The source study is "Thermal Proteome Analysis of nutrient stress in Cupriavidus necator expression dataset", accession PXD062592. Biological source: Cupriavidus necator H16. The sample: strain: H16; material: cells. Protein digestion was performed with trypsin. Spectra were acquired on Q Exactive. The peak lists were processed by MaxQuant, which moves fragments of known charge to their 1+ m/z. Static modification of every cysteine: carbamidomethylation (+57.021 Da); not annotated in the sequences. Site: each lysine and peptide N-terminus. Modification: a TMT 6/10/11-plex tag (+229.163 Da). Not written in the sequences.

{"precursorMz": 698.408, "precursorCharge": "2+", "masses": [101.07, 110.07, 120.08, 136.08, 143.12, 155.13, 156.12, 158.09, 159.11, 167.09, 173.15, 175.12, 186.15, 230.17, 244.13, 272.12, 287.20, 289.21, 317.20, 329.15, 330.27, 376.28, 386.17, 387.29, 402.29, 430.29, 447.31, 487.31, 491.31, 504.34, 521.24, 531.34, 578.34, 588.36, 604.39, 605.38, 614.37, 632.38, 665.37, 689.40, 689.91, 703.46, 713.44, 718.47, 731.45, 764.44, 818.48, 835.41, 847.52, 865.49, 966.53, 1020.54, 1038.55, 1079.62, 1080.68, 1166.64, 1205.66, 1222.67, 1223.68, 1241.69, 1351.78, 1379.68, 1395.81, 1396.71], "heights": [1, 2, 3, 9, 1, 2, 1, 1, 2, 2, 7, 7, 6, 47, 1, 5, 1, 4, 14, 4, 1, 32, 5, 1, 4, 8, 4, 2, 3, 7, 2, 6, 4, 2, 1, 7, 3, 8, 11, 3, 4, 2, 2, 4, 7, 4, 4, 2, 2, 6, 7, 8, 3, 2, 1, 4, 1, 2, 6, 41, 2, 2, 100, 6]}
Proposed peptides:
- SLTTVSSDK | 0.99
Modifications: only the fixed ones | Monoisotopic mass: 1394.8023 Da | Bonds covered: 8 of 8 | From protein: ABC transporter substrate-binding protein (H16_A2642, Q0K8E7) | Residues: 482-490 | Species: Cupriavidus necator | Observed mass: 1394.801 Da | Order not shown by the fragments: none
Peak annotations: 230.17 is intact tag | 289.21 is a1 | 317.20 is b1 | 376.28 is y1 | 402.29 is a2 | 430.29 is b2 | 491.31 is y2 | 531.34 is b3 | 578.34 is y3 | 604.39 is a4 | 614.37 is b4-H2O | 632.38 is b4 | 665.37 is y4 | 689.40 is precursor-H2O^2+ | 703.46 is a5 | 713.44 is b5-H2O | 731.45 is b5 | 764.44 is y5 | 818.48 is b6 | 865.49 is y6 | 966.53 is y7 | 1020.54 is b8 | 1079.62 is y8 | 1395.81 is precursor